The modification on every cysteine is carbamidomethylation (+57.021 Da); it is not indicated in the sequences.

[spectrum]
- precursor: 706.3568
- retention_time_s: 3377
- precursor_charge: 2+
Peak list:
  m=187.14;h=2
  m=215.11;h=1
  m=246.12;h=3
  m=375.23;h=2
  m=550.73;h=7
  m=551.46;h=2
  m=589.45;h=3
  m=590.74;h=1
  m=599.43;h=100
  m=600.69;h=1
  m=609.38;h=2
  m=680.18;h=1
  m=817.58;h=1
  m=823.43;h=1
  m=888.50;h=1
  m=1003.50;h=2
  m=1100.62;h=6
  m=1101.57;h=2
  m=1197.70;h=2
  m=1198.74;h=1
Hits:
- LTPPDAIDVDEAR [99%]
Mods: none
Chemical formula: C60H98N16O23
Theoretical neutral mass: 1410.6991 Da
Precursor mass error: -0.0 ppm
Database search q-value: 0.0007
Protein match: beta-N-acetylhexosaminidase (Mchl_3707, B7KWG9)
Location: 320-332
Protein's organism: Methylorubrum extorquens
Residues whose order the peaks leave open: L1-T2, P4-D8, V9-D10, A12-R13
Peak labels:
a2	187.14
y2	246.12
y3	375.23
y10 2+	550.73
y5	589.45
y11 2+	599.43
b8	823.43
y10	1100.62
y10 13C	1101.57

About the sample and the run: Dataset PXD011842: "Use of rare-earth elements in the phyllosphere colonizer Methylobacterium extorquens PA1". In terms of species, the sample is from Methylorubrum extorquens PA1. The proteins underwent trypsin digestion. Recorded with HCD fragmentation (instrument: Orbitrap Fusion). Fragment tolerance: 0.5 m/z.